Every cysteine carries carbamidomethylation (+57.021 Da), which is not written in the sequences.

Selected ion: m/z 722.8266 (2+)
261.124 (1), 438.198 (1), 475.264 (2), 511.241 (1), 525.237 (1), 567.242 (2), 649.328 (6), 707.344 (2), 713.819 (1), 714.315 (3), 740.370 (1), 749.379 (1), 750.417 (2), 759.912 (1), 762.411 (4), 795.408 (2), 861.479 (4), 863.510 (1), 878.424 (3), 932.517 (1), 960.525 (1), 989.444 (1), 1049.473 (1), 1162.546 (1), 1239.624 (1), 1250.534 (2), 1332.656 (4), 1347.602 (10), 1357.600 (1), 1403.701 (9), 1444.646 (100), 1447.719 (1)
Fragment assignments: 707.34: y6; 878.42: y8; 1250.53: y11; 1347.60: y12; 438.20: b4; 567.24: b5; 989.44: y9-H2O; 713.82: p-H2O(2+); 714.32: p-NH3(2+); 1444.65: p
First choice: PPQDEGNSFNSPR
Certainty: 0.90
Modifications: none
Precursor error: +0.5 ppm
Matched intensity: 72%
Neutral mass: 1443.639 Da
Stretches of unproven order: Q3-D4, G6-N7, S8-R13

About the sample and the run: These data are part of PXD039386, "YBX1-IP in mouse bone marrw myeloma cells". The sample derives from Mus musculus. Cell lysis, YBX1 immunoprecipitation, SDS-PAGE, in-gel reduction (DTT), alkylation (iodoacetamide) and trypsin digestion, peptide extraction with acetonitrile/formic acid; LC-MS/MS on Q Exactive HF. The sample: material: bone marrow myeloma cells; treatment: immunoprecipitation with anti-YBX1 antibody; extract: YBX1 immunoprecipitate, in-gel trypsin digest. The peptides result from digestion with trypsin. Mass spectrometer: Q Exactive HF. Fragmentation method: CID.